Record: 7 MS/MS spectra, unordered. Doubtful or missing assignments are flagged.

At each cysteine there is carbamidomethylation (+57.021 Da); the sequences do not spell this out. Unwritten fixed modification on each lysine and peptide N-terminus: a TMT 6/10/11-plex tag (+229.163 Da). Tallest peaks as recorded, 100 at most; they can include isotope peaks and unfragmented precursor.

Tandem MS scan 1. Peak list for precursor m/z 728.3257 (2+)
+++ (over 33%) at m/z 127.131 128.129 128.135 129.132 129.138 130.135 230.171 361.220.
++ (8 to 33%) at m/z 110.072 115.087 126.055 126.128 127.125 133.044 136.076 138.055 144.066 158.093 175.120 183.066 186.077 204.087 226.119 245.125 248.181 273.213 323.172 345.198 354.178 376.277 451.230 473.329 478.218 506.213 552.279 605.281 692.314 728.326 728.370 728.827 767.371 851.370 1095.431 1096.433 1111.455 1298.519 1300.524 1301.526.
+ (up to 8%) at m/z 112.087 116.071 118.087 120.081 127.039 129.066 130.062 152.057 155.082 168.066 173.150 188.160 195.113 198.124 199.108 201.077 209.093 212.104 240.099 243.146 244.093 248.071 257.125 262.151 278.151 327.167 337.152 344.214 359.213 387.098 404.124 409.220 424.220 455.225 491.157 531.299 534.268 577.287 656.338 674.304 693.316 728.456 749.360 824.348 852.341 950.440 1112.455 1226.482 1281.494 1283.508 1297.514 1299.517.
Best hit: DCVSCQ(deam)N(deam)VSR
Probability: 0.99
Elemental formula: C53[13C]4H95N16[15N]O23S2; Matched intensity: 53%; Precursor neutral mass: 1454.637 Da
Ion assignments:
mz,ion
112.087,Imm-R-17
126.128,reporter ion
127.125,reporter ion
127.131,reporter ion
128.129,reporter ion
128.135,reporter ion
129.132,reporter ion
129.138,reporter ion
130.135,reporter ion
133.044,Imm-C(cam)
158.093,y1-17
175.120,y1
230.171,tag ion
245.125,y2-17
262.151,y2
345.198,b1
361.220,y3
728.326,precursor(2+)
728.827,precursor(2+) isotope
1095.431,b7
1096.433,b7 isotope
1111.455,y9
1112.455,y9 isotope

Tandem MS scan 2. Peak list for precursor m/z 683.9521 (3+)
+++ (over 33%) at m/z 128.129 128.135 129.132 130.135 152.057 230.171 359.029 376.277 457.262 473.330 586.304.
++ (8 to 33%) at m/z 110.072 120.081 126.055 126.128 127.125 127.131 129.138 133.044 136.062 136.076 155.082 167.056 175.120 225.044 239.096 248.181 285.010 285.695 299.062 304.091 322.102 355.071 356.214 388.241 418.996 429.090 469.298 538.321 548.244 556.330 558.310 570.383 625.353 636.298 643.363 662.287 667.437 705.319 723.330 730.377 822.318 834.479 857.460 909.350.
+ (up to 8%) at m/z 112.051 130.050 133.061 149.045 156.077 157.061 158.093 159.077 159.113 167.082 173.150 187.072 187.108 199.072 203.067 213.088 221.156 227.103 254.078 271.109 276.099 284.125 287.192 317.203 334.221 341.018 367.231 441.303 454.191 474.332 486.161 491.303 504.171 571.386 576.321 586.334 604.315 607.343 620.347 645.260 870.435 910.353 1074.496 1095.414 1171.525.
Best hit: GS(ph)ISSVDGESCNGSNDR
Probability: 0.99
Elemental formula: C72[13C]4H126N24[15N]O37PS; Matched intensity: 38%; Precursor neutral mass: 2048.834 Da
Ion assignments:
mz,ion
126.128,reporter ion
127.125,reporter ion
127.131,reporter ion
128.129,reporter ion
128.135,reporter ion
129.132,reporter ion
129.138,reporter ion
130.135,reporter ion
133.044,Imm-C(cam)
158.093,y1-17
175.120,y1
230.171,tag ion
287.192,b1
356.214,b2-98
454.191,b2
469.298,b3-98
548.244,y5
556.330,b4-98
636.298,b4-18
643.363,b5-98
645.260,y6-17
662.287,y6
723.330,b5-18
822.318,y7
857.460,b7-98
909.350,y8
910.353,y8 isotope
1095.414,y10

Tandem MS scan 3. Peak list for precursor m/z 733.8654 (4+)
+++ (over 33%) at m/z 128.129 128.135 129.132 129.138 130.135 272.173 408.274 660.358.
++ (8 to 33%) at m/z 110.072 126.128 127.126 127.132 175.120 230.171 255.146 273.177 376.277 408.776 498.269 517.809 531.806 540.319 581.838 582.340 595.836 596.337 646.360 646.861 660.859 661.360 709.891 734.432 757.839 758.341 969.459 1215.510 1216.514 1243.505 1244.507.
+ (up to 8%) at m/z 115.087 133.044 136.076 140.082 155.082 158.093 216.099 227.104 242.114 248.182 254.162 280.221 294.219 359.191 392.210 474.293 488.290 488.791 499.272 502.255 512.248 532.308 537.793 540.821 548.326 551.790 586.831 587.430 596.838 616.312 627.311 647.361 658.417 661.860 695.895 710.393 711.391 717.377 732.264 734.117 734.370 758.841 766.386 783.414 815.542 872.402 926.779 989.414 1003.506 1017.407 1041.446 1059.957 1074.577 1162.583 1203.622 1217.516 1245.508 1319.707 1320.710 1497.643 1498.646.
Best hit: no peptide assigned
Precursor neutral mass: 2931.432 Da

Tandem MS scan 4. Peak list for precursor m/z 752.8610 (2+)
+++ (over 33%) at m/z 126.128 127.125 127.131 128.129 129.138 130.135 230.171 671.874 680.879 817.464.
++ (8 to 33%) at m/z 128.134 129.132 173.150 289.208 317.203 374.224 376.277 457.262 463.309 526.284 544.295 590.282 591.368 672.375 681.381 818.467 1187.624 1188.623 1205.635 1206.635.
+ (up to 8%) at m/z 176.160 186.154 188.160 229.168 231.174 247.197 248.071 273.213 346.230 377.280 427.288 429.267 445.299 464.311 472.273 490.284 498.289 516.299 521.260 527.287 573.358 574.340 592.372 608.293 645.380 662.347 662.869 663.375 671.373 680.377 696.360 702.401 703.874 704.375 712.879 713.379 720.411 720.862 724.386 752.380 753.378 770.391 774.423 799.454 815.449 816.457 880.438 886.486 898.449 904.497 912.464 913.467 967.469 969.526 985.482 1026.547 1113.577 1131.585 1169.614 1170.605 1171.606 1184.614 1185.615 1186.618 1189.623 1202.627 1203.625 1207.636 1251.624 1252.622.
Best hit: SGM(ox)S(ph)PEQSK
Probability: 0.99
Elemental formula: C53[13C]8H104N13[15N]2O24PS; Matched intensity: 59%; Precursor neutral mass: 1503.707 Da
Ion assignments:
mz,ion
126.128,reporter ion
127.125,reporter ion
127.131,reporter ion
128.129,reporter ion
128.134,reporter ion
129.132,reporter ion
129.138,reporter ion
130.135,reporter ion
230.171,tag ion
231.174,tag ion isotope
289.208,a1
317.203,b1
346.230,a2
374.224,b2
376.277,y1
377.280,y1 isotope
445.299,y2-18
457.262,b3-64
463.309,y2
464.311,y2 isotope
521.260,b3
573.358,y3-18
574.340,y3-17
590.282,b4-98
591.368,y3
592.372,y3 isotope
702.401,y4-18
703.874,precursor-98(2+)
704.375,precursor-98(2+) isotope
720.411,y4
720.862,precursor-64(2+)
799.454,y5-18
817.464,y5
818.467,y5 isotope
886.486,y6-98

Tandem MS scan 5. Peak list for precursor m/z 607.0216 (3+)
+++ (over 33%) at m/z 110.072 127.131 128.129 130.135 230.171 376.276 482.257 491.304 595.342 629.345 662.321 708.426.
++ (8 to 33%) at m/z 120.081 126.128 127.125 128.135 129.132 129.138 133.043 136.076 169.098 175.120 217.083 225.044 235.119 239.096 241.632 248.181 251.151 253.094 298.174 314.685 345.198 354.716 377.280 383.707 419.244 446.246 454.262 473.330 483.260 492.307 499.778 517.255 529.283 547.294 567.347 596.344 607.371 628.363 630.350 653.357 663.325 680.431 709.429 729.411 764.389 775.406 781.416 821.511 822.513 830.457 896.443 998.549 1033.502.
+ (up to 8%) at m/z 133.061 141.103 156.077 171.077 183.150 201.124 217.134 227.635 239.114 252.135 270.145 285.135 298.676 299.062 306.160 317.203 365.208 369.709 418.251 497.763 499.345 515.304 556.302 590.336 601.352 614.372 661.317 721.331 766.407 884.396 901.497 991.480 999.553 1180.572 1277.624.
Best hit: DHLLLPATTHN(deam)K
Probability: 0.99
Elemental formula: C76[13C]8H137N19[15N]2O23; Matched intensity: 65%; Precursor neutral mass: 1818.043 Da
Ion assignments:
mz,ion
110.072,Imm-H
126.128,reporter ion
127.125,reporter ion
127.131,reporter ion
128.129,reporter ion
128.135,reporter ion
129.132,reporter ion
129.138,reporter ion
130.135,reporter ion
141.103,internal-PA-28
169.098,internal-PA
230.171,tag ion
239.114,internal-TH
241.632,b2(2+)
251.151,internal-HL
252.135,internal-PAT-18
253.094,internal-HN(deam)
270.145,internal-PAT
298.174,b3(2+)
298.676,b3(2+) isotope
314.685,y3(2+)
317.203,a1
345.198,b1
354.716,b4(2+)
365.208,y4(2+)
376.276,y1
377.280,y1 isotope
454.262,a2
482.257,b2
483.260,b2 isotope
491.304,y2
492.307,y2 isotope
499.778,y7(2+)
567.347,a3
595.342,b3
596.344,b3 isotope
601.352,precursor-17(3+)
628.363,y3
680.431,a4
708.426,b4
709.429,b4 isotope
729.411,y4
821.511,b5
822.513,b5 isotope
830.457,y5
901.497,y6
998.549,y7
999.553,y7 isotope

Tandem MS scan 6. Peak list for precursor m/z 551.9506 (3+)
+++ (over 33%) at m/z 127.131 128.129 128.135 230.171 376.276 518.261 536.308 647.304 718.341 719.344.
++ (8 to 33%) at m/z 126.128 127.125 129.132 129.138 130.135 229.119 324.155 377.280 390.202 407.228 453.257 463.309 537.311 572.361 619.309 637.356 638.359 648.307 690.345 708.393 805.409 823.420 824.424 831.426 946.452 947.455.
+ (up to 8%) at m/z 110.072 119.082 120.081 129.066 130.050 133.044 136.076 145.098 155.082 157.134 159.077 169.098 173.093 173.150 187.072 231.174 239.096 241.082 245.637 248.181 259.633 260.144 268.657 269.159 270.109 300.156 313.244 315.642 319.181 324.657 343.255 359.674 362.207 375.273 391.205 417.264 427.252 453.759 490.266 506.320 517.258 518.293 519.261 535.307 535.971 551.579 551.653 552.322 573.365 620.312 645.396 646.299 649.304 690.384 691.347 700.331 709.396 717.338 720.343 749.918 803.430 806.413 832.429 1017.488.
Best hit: CQEAIN(deam)ATCK
Probability: 0.99
Elemental formula: C62[13C]8H118N16[15N]2O23S2; Matched intensity: 85%; Precursor neutral mass: 1652.830 Da
Ion assignments:
mz,ion
126.128,reporter ion
127.125,reporter ion
127.131,reporter ion
128.129,reporter ion
128.135,reporter ion
129.132,reporter ion
129.138,reporter ion
130.135,reporter ion
133.044,Imm-C(cam)
145.098,internal-AT-28
155.082,internal-AT-18
159.077,internal-N(deam)A-28
173.093,internal-AT
187.072,internal-N(deam)A
229.119,internal-IN(deam)
230.171,tag ion
231.174,tag ion isotope
260.144,y2-17(2+)
268.657,y2(2+)
269.159,y2(2+) isotope
300.156,internal-AIN(deam)
319.181,y3(2+)
362.207,a1
376.276,y1
377.280,y1 isotope
390.202,b1
391.205,b1 isotope
490.266,a2
518.261,b2
518.293,y2-18
519.261,b2 isotope
536.308,y2
537.311,y2 isotope
619.309,a3
620.312,a3 isotope
637.356,y3
638.359,y3 isotope
647.304,b3
648.307,b3 isotope
649.304,b3 2nd isotope
690.345,a4
690.384,y4-18
691.347,a4 isotope
700.331,b4-18
708.393,y4
709.396,y4 isotope
718.341,b4
719.344,b4 isotope
720.343,b4 2nd isotope
803.430,a5
805.409,y5-18
806.413,y5-18 isotope
823.420,y5
824.424,y5 isotope
831.426,b5
832.429,b5 isotope
946.452,b6
947.455,b6 isotope
1017.488,b7

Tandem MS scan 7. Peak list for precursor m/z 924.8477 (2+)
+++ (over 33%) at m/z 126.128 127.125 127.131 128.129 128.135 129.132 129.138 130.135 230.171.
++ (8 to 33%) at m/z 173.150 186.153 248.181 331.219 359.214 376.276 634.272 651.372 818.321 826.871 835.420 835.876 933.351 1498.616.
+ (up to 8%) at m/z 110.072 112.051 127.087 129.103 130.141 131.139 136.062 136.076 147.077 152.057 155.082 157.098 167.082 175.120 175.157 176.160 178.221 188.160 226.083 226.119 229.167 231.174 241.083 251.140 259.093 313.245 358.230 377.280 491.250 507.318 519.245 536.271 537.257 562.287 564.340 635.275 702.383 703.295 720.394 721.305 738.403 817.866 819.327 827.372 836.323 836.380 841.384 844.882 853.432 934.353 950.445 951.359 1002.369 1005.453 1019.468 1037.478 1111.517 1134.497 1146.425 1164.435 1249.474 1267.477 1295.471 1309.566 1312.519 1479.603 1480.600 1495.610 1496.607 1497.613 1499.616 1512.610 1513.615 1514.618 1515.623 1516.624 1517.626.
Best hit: ECDS(ph)DDS(ph)SGMK
Probability: 0.95
Elemental formula: C60[13C]8H113N15[15N]2O34P2S2; Matched intensity: 74%; Precursor neutral mass: 1847.681 Da
Ion assignments:
mz,ion
126.128,reporter ion
127.125,reporter ion
127.131,reporter ion
128.129,reporter ion
128.135,reporter ion
129.132,reporter ion
129.138,reporter ion
130.135,reporter ion
130.141,reporter ion
131.139,reporter ion
230.171,tag ion
231.174,tag ion isotope
331.219,a1
359.214,b1
376.276,y1
377.280,y1 isotope
491.250,a2
507.318,y2
519.245,b2
564.340,y3
634.272,b3
635.275,b3 isotope
651.372,y4
703.295,b4-98
720.394,y5-98
818.321,b5-98
819.327,b5-98 isotope
835.420,y6-98
933.351,b6-98
934.353,b6-98 isotope
950.445,y7-98

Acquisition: Species: Mus musculus. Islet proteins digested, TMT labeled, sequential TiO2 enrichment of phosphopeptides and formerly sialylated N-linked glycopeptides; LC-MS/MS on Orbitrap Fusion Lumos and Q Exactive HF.